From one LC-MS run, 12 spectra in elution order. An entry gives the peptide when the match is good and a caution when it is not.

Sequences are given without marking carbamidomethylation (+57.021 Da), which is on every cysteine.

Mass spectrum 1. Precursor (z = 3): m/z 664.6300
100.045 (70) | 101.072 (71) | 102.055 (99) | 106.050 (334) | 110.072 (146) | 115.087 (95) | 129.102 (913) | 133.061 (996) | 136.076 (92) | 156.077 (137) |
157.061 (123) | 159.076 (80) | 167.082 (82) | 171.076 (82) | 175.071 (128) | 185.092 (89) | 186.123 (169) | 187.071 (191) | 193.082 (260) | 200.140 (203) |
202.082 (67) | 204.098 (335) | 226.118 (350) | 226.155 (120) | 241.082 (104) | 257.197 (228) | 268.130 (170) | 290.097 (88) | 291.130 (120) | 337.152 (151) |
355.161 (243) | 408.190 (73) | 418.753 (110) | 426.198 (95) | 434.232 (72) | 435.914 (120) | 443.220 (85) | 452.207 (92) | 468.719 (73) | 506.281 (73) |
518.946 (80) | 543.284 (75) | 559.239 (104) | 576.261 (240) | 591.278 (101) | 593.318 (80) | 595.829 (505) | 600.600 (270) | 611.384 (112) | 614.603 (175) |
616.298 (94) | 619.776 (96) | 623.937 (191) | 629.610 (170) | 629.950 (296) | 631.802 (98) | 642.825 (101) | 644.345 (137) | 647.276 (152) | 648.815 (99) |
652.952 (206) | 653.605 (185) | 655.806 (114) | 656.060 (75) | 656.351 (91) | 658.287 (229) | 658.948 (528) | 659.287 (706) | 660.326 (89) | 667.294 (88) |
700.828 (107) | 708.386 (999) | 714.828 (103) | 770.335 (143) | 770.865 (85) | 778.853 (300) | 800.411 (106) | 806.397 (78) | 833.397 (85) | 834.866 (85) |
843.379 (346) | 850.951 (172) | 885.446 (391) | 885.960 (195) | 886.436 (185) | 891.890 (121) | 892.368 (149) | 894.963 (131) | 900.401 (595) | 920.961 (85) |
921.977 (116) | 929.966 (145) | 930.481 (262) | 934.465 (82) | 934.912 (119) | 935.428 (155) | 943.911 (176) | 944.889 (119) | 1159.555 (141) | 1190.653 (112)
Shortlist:
* (-17.03)-QEGKESNKCDRIQENSS (very strong, 98%)
Precursor error: +1.6 ppm
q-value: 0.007
Interpreted peaks: [(106.050, "y_1"), (193.082, "y_2"), (241.082, "b_2"), (426.198, "b_4"), (658.287, "b_11(2+)"), (714.828, "b_12(2+)"), (778.853, "b_13(2+)"), (843.379, "b_14(2+)"), (900.401, "b_15(2+)"), (943.911, "b_16(2+)"), (175.071, "y_2-H2O"), (290.097, "y_3-NH3"), (667.294, "y_11-NH3(2+)"), (408.190, "b_4-H2O"), (834.866, "b_14-NH3(2+)"), (891.890, "b_15-NH3(2+)"), (934.912, "b_16-H2O(2+)"), (658.948, "p-NH3(3+)"), (101.072, "immonium Q"), (102.055, "immonium E"), (659.287, "p-NH3(3+) iso1")]

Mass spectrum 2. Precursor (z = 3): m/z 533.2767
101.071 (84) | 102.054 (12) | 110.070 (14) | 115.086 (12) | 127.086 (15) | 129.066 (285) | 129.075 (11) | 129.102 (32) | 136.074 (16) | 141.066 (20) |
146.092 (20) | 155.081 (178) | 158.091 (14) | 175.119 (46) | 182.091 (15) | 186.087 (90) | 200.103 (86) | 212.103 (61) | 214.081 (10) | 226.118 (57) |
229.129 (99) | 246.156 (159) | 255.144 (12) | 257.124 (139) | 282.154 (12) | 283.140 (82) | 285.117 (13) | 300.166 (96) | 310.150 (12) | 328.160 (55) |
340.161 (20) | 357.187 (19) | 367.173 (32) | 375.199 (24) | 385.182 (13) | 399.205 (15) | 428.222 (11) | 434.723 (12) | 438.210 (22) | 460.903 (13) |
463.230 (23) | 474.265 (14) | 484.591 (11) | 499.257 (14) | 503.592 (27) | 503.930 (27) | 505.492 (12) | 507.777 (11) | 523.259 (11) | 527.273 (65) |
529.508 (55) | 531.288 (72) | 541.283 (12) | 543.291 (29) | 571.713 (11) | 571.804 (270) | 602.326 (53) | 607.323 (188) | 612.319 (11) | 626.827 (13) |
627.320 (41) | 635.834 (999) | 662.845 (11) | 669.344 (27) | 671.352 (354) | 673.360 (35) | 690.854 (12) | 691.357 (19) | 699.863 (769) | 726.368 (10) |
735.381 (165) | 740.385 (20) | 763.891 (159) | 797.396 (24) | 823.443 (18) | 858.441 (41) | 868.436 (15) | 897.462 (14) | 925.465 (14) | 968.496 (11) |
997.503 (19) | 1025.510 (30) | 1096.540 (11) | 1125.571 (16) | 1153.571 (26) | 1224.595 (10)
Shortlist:
* AGAGAGAGARGGAAAGVEAR (strong, 90%)
Precursor error: +0.1 ppm
Interpreted peaks: [(175.119, "y_1"), (246.156, "y_2"), (375.199, "y_3"), (474.265, "y_4"), (531.288, "y_5"), (602.326, "y_6"), (673.360, "y_7"), (858.441, "y_10"), (507.777, "y_11(2+)"), (543.291, "y_12(2+)"), (571.804, "y_13(2+)"), (607.323, "y_14(2+)"), (635.834, "y_15(2+)"), (671.352, "y_16(2+)"), (699.863, "y_17(2+)"), (735.381, "y_18(2+)"), (763.891, "y_19(2+)"), (129.066, "b_2"), (200.103, "b_3"), (257.124, "b_4"), (328.160, "b_5"), (385.182, "b_6"), (740.385, "b_10"), (797.396, "b_11"), (399.205, "b_11(2+)"), (925.465, "b_13"), (463.230, "b_13(2+)"), (612.319, "b_17(2+)"), (158.091, "y_1-NH3"), (229.129, "y_2-NH3"), (357.187, "y_3-H2O"), (499.257, "y_11-NH3(2+)"), (1125.571, "y_13-NH3"), (626.827, "y_15-H2O(2+)"), (627.320, "y_15-NH3(2+)"), (662.845, "y_16-NH3(2+)"), (690.854, "y_17-H2O(2+)"), (182.091, "b_3-H2O"), (310.150, "b_5-H2O"), (367.173, "b_6-H2O"), (438.210, "b_7-H2O"), (101.071, "a_2"), (300.166, "a_5"), (897.462, "a_13"), (527.273, "p-H2O(3+)"), (186.087, "int(GAG)"), (102.054, "immonium E"), (691.357, "y_17-H2O(2+) iso1")]

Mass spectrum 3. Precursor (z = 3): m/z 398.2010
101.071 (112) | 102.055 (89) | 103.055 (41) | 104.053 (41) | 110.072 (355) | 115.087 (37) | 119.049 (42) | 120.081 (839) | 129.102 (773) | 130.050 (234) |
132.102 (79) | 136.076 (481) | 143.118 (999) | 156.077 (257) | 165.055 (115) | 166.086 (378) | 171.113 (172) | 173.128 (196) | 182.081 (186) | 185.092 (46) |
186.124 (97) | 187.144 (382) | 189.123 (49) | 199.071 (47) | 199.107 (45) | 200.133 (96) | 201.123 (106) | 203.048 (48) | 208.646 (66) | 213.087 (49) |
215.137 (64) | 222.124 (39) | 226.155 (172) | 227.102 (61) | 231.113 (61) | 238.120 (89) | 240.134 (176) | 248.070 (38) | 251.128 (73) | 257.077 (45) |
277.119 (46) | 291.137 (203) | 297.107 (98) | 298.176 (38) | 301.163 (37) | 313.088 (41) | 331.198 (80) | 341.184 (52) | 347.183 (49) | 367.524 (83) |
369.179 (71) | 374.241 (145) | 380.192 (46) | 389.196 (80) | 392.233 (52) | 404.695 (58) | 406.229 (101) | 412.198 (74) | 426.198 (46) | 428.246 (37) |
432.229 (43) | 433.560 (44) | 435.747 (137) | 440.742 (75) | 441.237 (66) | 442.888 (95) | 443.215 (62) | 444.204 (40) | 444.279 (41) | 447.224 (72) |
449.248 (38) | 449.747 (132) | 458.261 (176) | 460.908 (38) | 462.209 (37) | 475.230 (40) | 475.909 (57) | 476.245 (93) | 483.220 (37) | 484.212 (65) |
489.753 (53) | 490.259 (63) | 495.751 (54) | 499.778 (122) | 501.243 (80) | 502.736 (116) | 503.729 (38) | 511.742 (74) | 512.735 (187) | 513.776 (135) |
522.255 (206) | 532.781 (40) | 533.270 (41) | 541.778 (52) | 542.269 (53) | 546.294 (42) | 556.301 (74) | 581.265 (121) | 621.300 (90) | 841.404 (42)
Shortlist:
* GLEKENPKDY (strong, 85%)
Precursor error: +3.4 ppm
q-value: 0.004
Interpreted peaks: [(182.081, "y_1"), (297.107, "y_2"), (522.255, "y_4"), (447.224, "y_7(2+)"), (511.742, "y_8(2+)"), (171.113, "b_2"), (428.246, "b_4"), (502.736, "y_8-H2O(2+)"), (143.118, "a_2"), (341.184, "int(PKD)"), (102.055, "immonium E"), (136.076, "immonium Y")]

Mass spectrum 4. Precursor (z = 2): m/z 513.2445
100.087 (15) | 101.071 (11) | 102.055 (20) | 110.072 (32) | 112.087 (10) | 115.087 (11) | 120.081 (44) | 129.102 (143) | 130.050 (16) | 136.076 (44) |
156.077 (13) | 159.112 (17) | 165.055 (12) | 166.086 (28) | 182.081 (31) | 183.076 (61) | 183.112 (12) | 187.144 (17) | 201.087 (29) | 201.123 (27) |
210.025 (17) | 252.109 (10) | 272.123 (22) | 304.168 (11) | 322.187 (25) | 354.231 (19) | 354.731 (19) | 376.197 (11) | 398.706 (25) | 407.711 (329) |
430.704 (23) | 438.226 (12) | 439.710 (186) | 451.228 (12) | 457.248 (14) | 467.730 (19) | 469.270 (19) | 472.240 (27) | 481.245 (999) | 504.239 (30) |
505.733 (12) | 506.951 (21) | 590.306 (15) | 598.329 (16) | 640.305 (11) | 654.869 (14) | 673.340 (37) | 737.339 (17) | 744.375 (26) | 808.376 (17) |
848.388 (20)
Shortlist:
* (+42.01)-SAAM(+15.99)RERF (strong, 95%)
Precursor error: -1.5 ppm
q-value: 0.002
Interpreted peaks: [(166.086, "y_1"), (322.187, "y_2"), (451.228, "y_3"), (304.168, "y_4(2+)"), (130.050, "b_1"), (201.087, "b_2"), (272.123, "b_3"), (430.704, "b_7(2+)"), (590.306, "y_4-NH3"), (737.339, "y_5-NH3"), (808.376, "y_6-NH3"), (183.076, "b_2-H2O"), (640.305, "b_6-CH4SO"), (102.055, "a_1"), (481.245, "p-CH4SO(2+)"), (504.239, "p-H2O(2+)"), (112.087, "immonium R-NH3"), (120.081, "immonium F")]

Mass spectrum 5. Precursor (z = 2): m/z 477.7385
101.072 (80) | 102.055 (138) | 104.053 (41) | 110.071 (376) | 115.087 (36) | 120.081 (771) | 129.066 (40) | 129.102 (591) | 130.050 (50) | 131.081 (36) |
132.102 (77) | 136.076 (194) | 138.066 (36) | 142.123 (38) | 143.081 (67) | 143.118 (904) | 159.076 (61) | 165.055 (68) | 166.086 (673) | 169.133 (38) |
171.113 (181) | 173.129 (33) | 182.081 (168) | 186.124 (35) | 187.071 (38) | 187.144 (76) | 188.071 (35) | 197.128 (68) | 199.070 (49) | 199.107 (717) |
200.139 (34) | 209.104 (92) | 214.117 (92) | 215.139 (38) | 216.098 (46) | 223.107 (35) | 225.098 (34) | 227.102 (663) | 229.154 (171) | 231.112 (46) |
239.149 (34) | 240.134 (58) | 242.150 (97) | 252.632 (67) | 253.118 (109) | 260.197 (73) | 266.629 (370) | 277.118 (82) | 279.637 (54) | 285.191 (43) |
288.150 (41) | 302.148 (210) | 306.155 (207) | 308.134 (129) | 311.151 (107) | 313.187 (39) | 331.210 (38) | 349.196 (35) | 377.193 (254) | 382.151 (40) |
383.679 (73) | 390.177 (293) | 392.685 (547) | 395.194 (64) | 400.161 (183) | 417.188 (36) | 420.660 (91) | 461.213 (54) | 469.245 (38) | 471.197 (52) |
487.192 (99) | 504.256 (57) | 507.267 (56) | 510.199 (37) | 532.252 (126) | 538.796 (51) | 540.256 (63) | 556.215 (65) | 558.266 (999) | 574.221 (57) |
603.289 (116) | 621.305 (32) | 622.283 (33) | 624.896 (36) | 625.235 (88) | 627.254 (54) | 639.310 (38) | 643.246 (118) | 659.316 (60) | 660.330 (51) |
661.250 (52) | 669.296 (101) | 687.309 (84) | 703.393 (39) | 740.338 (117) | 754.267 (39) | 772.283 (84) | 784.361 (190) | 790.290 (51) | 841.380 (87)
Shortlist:
* GIPEPAHAY (very strong, 99%)
Precursor error: +1.8 ppm
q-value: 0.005
Interpreted peaks: [(182.081, "y_1"), (253.118, "y_2"), (390.177, "y_3"), (461.213, "y_4"), (231.112, "y_4(2+)"), (558.266, "y_5"), (279.637, "y_5(2+)"), (687.309, "y_6"), (784.361, "y_7"), (392.685, "y_7(2+)"), (171.113, "b_2"), (669.296, "y_6-H2O"), (383.679, "y_7-H2O(2+)"), (143.118, "a_2"), (306.155, "int(PAH)"), (377.193, "int(PAHA)"), (395.194, "int(PEPA)"), (532.252, "int(PEPAH)"), (603.289, "int(PEPAHA)"), (102.055, "immonium E"), (110.071, "immonium H"), (136.076, "immonium Y")]

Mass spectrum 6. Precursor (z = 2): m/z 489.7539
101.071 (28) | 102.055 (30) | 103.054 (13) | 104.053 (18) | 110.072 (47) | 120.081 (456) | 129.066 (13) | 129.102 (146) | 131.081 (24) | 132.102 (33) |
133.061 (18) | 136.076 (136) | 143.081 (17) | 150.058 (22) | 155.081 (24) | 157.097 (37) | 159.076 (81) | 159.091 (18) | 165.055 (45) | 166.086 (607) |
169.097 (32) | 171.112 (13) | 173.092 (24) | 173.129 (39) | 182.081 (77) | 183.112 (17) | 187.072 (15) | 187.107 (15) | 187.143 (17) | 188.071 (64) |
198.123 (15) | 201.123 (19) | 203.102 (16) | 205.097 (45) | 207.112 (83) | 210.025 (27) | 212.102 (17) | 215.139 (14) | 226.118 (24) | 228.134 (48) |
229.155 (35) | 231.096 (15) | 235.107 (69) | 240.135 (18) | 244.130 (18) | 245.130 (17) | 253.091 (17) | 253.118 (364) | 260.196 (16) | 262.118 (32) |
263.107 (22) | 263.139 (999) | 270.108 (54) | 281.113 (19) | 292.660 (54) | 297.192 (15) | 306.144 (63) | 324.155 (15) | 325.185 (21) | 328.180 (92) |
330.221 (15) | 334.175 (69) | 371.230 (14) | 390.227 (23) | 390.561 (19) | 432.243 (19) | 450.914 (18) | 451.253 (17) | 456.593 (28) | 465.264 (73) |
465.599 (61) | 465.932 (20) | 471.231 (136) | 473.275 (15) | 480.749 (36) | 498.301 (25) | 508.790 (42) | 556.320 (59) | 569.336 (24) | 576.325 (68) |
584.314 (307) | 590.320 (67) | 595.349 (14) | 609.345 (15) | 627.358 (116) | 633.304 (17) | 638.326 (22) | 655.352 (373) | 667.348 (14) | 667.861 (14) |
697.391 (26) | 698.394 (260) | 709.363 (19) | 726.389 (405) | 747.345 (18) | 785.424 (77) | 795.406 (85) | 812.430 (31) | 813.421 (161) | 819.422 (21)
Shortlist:
* REANLAASF (strong, 90%)
Precursor error: +0.2 ppm
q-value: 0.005
Interpreted peaks: [(166.086, "y_1"), (253.118, "y_2"), (324.155, "y_3"), (471.231, "b_4"), (584.314, "b_5"), (292.660, "b_5(2+)"), (655.352, "b_6"), (328.180, "b_6(2+)"), (726.389, "b_7"), (813.421, "b_8"), (235.107, "y_2-H2O"), (306.144, "y_3-H2O"), (638.326, "b_6-NH3"), (709.363, "b_7-NH3"), (795.406, "b_8-H2O"), (556.320, "a_5"), (627.358, "a_6"), (698.394, "a_7"), (785.424, "a_8"), (480.749, "p-H2O(2+)"), (131.081, "int(AS-CO)"), (143.081, "int(AA)"), (159.076, "int(AS)"), (228.134, "int(NL)"), (102.055, "immonium E"), (120.081, "immonium F")]

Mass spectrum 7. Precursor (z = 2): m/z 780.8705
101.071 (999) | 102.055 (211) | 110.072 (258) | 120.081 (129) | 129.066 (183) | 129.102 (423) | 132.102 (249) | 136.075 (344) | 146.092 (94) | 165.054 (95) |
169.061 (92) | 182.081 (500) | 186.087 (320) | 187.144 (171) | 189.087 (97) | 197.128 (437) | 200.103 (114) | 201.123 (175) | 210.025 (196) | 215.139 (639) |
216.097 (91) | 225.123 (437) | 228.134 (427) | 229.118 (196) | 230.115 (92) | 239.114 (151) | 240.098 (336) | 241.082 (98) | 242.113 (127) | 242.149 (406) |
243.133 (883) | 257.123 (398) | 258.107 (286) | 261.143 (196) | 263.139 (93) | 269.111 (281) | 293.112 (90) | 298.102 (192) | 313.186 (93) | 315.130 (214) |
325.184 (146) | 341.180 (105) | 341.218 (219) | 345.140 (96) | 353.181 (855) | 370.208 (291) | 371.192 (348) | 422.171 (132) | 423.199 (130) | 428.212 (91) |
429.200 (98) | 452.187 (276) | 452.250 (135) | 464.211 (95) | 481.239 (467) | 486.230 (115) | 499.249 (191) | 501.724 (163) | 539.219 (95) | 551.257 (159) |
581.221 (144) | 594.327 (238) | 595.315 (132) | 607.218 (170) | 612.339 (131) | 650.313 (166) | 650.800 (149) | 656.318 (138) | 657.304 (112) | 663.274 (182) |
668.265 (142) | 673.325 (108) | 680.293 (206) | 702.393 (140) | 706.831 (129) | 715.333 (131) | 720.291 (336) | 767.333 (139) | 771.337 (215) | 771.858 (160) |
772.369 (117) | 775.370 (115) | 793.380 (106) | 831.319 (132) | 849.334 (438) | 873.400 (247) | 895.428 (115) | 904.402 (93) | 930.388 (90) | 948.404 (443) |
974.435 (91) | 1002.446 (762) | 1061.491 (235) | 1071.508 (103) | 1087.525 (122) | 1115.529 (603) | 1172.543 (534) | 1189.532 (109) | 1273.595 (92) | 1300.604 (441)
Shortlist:
* TSQAERAEELGQEL (strong, 90%)
Precursor error: -10.4 ppm
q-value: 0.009
Interpreted peaks: [(132.102, "y_1"), (261.143, "y_2"), (189.087, "b_2"), (673.325, "b_6"), (873.400, "b_8"), (1002.446, "b_9"), (501.724, "b_9(2+)"), (1115.529, "b_10"), (1172.543, "b_11"), (1300.604, "b_12"), (650.800, "b_12(2+)"), (715.333, "b_13(2+)"), (243.133, "y_2-H2O"), (371.192, "y_3-H2O"), (428.212, "y_4-H2O"), (429.200, "y_4-NH3"), (772.369, "p-NH3(2+)"), (315.130, "int(GQE)"), (486.230, "int(ERAE)"), (101.071, "immonium Q"), (102.055, "immonium E")]

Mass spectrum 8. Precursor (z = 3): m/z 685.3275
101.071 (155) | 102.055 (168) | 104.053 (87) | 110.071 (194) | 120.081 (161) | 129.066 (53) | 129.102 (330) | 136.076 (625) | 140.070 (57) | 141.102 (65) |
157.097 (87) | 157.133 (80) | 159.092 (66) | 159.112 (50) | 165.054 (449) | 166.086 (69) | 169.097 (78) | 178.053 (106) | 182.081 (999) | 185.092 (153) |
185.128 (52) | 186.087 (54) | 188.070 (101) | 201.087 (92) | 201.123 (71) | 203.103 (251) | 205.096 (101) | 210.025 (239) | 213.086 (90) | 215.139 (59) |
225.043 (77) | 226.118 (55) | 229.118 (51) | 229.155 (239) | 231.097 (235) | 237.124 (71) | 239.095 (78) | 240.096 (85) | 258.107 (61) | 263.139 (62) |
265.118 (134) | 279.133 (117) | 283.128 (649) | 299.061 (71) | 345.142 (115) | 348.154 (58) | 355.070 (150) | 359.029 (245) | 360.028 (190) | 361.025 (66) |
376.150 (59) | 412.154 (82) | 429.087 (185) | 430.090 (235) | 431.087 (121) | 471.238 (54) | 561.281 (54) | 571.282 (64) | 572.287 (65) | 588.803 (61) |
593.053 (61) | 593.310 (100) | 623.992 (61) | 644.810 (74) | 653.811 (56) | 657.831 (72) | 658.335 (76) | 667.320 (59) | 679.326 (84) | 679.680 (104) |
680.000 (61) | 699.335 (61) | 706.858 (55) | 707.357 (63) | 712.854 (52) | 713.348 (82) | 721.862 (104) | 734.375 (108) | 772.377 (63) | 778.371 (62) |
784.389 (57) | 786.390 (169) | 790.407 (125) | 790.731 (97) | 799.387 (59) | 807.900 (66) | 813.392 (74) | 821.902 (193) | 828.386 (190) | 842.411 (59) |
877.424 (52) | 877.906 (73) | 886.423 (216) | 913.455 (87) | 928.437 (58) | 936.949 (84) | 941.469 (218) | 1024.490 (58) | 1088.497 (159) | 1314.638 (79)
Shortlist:
* TESENKLRDLQQEAETY (strong, 90%)
Precursor error: +0.3 ppm
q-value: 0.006
Interpreted peaks: [(182.081, "y_1"), (283.128, "y_2"), (231.097, "b_2"), (657.831, "b_11(2+)"), (721.862, "b_12(2+)"), (786.390, "b_13(2+)"), (821.902, "b_14(2+)"), (886.423, "b_15(2+)"), (936.949, "b_16(2+)"), (265.118, "y_2-H2O"), (213.086, "b_2-H2O"), (941.469, "b_8-NH3"), (471.238, "b_8-NH3(2+)"), (712.854, "b_12-H2O(2+)"), (713.348, "b_12-NH3(2+)"), (813.392, "b_14-NH3(2+)"), (877.424, "b_15-H2O(2+)"), (877.906, "b_15-NH3(2+)"), (928.437, "b_16-NH3(2+)"), (203.103, "a_2"), (679.326, "p-H2O(3+)"), (101.071, "immonium Q"), (102.055, "immonium E"), (136.076, "immonium Y"), (658.335, "b_11(2+) iso1")]

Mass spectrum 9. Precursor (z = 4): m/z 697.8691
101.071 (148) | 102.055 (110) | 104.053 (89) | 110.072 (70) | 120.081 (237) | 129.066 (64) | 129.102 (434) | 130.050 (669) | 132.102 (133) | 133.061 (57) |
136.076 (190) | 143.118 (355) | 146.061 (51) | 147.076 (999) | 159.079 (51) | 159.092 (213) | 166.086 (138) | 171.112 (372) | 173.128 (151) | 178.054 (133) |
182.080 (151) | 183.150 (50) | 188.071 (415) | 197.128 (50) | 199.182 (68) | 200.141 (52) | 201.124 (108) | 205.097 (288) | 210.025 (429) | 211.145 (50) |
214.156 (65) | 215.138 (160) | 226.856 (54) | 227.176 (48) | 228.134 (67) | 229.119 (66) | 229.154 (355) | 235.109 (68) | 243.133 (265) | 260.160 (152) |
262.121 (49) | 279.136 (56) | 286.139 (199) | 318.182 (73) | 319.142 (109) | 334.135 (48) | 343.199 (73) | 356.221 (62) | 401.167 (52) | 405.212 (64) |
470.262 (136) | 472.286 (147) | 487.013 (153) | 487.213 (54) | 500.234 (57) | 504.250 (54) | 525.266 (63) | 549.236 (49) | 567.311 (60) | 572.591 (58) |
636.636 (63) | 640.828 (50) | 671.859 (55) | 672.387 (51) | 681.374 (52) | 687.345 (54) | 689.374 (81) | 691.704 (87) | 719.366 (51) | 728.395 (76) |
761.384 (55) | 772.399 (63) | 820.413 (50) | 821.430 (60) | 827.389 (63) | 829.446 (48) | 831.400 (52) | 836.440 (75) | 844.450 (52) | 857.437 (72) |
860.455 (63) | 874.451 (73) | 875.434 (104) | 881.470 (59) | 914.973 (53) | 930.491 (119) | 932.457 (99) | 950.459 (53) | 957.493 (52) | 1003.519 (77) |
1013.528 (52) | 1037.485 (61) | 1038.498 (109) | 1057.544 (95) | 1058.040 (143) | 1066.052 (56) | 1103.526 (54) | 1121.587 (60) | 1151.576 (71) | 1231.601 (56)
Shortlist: no confident match

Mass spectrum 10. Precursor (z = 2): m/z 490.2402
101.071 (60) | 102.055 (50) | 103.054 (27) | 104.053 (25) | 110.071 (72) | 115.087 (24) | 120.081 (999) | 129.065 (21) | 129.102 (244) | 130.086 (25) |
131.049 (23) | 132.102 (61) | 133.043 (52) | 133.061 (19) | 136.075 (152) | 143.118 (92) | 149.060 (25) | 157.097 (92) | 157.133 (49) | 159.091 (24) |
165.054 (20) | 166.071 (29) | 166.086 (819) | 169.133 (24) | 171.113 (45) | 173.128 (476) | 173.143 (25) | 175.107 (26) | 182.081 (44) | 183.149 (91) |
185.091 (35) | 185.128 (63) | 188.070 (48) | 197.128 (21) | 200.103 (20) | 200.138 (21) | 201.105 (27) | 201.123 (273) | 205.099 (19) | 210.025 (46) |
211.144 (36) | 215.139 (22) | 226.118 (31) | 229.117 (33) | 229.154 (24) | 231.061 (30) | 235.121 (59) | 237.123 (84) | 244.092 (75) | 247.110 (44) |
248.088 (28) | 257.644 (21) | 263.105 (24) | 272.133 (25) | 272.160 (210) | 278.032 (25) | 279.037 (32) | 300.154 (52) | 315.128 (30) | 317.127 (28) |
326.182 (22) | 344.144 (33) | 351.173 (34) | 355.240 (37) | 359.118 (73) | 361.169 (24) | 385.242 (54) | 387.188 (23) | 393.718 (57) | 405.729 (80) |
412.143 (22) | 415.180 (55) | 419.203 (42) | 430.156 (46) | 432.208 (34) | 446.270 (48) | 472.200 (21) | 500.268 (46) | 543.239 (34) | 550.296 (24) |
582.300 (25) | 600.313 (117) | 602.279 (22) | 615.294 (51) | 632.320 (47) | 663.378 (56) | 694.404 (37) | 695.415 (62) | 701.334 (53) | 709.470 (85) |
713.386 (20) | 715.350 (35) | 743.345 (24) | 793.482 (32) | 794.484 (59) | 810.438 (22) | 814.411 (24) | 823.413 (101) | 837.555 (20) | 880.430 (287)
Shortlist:
* SLALDDQAF (strong, 95%)
Precursor error: +0.0 ppm
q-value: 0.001
Interpreted peaks: [(166.086, "y_1"), (237.123, "y_2"), (201.123, "b_2"), (272.160, "b_3"), (385.242, "b_4"), (500.268, "b_5"), (615.294, "b_6"), (743.345, "b_7"), (173.128, "a_2"), (157.133, "int(LA-CO)"), (185.128, "int(LA)"), (200.103, "int(QA)"), (229.117, "int(LD)"), (231.061, "int(DD)"), (244.092, "int(DQ)"), (300.154, "int(ALD)"), (315.128, "int(DQA)"), (344.144, "int(LDD)"), (359.118, "int(DDQ)"), (415.180, "int(ALDD)"), (430.156, "int(DDQA)"), (472.200, "int(LDDQ)"), (101.071, "immonium Q"), (120.081, "immonium F")]

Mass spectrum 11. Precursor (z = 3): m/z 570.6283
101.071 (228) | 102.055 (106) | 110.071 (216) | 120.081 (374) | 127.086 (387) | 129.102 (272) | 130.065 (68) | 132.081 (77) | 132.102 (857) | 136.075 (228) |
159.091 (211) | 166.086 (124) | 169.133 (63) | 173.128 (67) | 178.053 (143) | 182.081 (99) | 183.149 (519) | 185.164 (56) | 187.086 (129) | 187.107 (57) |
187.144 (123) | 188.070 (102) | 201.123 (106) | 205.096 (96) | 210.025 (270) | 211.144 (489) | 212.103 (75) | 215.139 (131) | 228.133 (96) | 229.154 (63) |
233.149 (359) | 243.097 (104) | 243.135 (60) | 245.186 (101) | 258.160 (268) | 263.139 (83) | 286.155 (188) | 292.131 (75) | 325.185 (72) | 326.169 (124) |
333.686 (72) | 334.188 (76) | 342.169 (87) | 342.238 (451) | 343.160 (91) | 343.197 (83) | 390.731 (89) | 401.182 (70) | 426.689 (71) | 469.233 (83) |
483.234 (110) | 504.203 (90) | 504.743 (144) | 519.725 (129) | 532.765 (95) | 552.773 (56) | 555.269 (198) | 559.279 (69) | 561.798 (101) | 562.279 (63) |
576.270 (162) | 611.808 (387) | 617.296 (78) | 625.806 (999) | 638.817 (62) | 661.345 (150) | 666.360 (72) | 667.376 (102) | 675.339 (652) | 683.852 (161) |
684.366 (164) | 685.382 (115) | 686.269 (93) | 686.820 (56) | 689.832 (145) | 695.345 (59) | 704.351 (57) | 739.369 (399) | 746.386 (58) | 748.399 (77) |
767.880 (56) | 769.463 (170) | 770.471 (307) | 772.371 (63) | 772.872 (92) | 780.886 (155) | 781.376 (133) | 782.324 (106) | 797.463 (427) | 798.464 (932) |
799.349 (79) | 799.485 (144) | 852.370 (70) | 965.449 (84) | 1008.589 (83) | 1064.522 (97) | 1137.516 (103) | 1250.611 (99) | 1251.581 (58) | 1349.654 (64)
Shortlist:
* VWDWQRHEIVQTL (very strong, 99%)
Precursor error: -3.2 ppm
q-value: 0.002
Interpreted peaks: [(132.102, "y_1"), (233.149, "y_2"), (286.155, "b_2"), (401.182, "b_3"), (504.743, "b_7(2+)"), (1137.516, "b_8"), (1250.611, "b_9"), (625.806, "b_9(2+)"), (675.339, "b_10(2+)"), (739.369, "b_11(2+)"), (215.139, "y_2-H2O"), (343.197, "y_3-H2O"), (685.382, "y_6-NH3"), (704.351, "y_11-NH3(2+)"), (617.296, "b_9-NH3(2+)"), (780.886, "b_12-H2O(2+)"), (781.376, "b_12-NH3(2+)"), (258.160, "a_2"), (101.071, "immonium Q"), (102.055, "immonium E"), (110.071, "immonium H"), (159.091, "immonium W")]

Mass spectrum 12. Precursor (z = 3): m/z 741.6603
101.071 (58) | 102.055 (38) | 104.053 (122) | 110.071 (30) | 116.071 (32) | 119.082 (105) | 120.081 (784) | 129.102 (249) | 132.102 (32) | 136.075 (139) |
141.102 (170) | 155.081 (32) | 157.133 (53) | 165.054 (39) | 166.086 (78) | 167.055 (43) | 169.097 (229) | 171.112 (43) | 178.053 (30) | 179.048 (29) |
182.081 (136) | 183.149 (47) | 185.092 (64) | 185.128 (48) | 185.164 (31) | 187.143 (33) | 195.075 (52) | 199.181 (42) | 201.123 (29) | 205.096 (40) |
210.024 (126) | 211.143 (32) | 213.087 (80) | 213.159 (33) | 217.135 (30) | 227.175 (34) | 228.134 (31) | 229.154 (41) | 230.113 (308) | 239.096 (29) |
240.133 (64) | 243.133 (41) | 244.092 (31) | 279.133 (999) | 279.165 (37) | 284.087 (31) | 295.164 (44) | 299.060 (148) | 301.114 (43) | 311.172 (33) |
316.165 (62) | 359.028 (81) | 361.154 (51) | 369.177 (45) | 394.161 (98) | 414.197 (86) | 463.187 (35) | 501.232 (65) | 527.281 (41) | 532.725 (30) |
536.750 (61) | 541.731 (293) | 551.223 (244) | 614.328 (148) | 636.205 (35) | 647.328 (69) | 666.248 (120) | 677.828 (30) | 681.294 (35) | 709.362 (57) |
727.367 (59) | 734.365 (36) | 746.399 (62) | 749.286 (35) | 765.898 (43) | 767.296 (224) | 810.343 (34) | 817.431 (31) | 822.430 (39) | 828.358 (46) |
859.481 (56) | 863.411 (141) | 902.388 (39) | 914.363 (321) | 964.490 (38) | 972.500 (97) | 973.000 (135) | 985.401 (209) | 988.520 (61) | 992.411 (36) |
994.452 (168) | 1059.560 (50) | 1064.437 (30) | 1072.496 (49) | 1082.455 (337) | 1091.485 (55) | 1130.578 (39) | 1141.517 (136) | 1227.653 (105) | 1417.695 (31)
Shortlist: unidentified

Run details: This one is from Homo sapiens. Sample conditions: material: prefrontal cortex, sarkosyl-insoluble filament extract; clinical group: FTLD-TDP type C; extract: sarkosyl-insoluble, chymotrypsin digest; fraction: 1. Proteins were proteolysed with chymotrypsin. The mass spectrometer used was Q Exactive Plus, with HCD as the fragmentation method.